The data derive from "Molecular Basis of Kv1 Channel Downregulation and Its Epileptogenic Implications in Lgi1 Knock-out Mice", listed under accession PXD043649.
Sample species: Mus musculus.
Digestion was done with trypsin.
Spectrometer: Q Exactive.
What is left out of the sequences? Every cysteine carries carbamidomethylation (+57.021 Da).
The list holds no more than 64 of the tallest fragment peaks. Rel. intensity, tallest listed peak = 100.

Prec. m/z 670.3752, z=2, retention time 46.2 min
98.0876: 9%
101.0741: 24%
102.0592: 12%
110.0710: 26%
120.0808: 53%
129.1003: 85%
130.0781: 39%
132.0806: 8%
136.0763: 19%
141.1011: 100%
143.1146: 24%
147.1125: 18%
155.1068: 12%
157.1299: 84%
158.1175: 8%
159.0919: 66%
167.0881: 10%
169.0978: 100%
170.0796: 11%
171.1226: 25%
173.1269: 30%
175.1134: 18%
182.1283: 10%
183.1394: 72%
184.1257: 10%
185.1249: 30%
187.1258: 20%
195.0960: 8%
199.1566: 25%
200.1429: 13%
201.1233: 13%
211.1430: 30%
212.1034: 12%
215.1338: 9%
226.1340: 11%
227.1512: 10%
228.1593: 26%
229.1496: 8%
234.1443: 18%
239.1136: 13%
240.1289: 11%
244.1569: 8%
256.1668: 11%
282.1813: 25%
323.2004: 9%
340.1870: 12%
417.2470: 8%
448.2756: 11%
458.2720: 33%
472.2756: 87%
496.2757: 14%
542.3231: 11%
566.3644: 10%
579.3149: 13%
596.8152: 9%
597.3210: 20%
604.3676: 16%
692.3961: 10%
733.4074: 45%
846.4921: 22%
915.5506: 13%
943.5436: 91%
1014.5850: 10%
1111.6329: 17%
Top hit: DLPAPIERTISK, near certain
Modified residues: none | Formula: C59H102N16O19 | Precursor mass error: -11.1 ppm | Share of listed intensity explained: 28% | Bonds covered: 9 of 11 | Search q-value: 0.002 | Observed mass: 1338.736 Da | Order not fixed by the main ion series: D1-L2, T9-I10
Annotation:
98.0876: 9% [unassigned]
101.0741: 24% [unassigned]
102.0592: 12% [unassigned]
110.0710: 26% [unassigned]
120.0808: 53% [unassigned]
129.1003: 85% [y(1)-H2O]
130.0781: 39% [unassigned]
132.0806: 8% [unassigned]
136.0763: 19% [unassigned]
141.1011: 100% [unassigned]
143.1146: 24% [unassigned]
147.1125: 18% [y(1)]
155.1068: 12% [unassigned]
157.1299: 84% [unassigned]
158.1175: 8% [unassigned]
159.0919: 66% [unassigned]
167.0881: 10% [unassigned]
169.0978: 100% [unassigned]
170.0796: 11% [unassigned]
171.1226: 25% [unassigned]
173.1269: 30% [unassigned]
175.1134: 18% [unassigned]
182.1283: 10% [unassigned]
183.1394: 72% [unassigned]
184.1257: 10% [unassigned]
185.1249: 30% [unassigned]
187.1258: 20% [unassigned]
195.0960: 8% [unassigned]
199.1566: 25% [unassigned]
200.1429: 13% [unassigned]
201.1233: 13% [a(2)]
211.1430: 30% [unassigned]
212.1034: 12% [unassigned]
215.1338: 9% [unassigned]
226.1340: 11% [unassigned]
227.1512: 10% [unassigned]
228.1593: 26% [unassigned]
229.1496: 8% [unassigned]
234.1443: 18% [y(2)]
239.1136: 13% [unassigned]
240.1289: 11% [unassigned]
244.1569: 8% [unassigned]
256.1668: 11% [unassigned]
282.1813: 25% [unassigned]
323.2004: 9% [unassigned]
340.1870: 12% [unassigned]
417.2470: 8% [unassigned]
448.2756: 11% [y(4)]
458.2720: 33% [unassigned]
472.2756: 87% [y(8)++]
496.2757: 14% [unassigned]
542.3231: 11% [unassigned]
566.3644: 10% [unassigned]
579.3149: 13% [unassigned]
596.8152: 9% [unassigned]
597.3210: 20% [b(11)++]
604.3676: 16% [y(5)]
692.3961: 10% [unassigned]
733.4074: 45% [y(6)]
846.4921: 22% [y(7)]
915.5506: 13% [unassigned]
943.5436: 91% [y(8)]
1014.5850: 10% [y(9)]
1111.6329: 17% [y(10)]